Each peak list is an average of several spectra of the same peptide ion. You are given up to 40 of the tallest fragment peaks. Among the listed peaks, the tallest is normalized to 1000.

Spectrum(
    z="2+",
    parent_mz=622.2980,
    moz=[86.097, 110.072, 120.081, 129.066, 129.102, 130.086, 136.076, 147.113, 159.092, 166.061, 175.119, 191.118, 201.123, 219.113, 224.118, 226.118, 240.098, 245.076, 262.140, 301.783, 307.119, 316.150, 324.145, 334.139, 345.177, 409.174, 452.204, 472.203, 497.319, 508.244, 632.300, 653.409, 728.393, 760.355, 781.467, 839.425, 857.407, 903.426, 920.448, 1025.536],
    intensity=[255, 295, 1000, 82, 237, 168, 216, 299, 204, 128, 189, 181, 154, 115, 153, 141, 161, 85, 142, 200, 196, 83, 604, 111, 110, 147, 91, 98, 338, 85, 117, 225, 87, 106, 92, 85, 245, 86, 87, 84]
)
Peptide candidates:
1. WHQNGLVM[Oxidation]DK (prob. 99%)
Theoretical neutral mass: 1242.5815 Da | Bonds covered: 6 of 9 | Protein's organism: Escherichia coli
Identified fragments: 86.10 = imm L/I; 110.07 = imm H; 129.10 = y1-H2O; 130.09 = y1-NH3; 147.11 = y1; 159.09 = imm W; 262.14 = y2; 324.15 = b2; 345.18 = y3-CH4SO; 409.17 = y3; 452.20 = b3; 508.24 = y4; 728.39 = y7-CH4SO; 903.43 = y8-NH3; 920.45 = y8

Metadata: The sample is from Escherichia coli. Fragment ions were generated by HCD.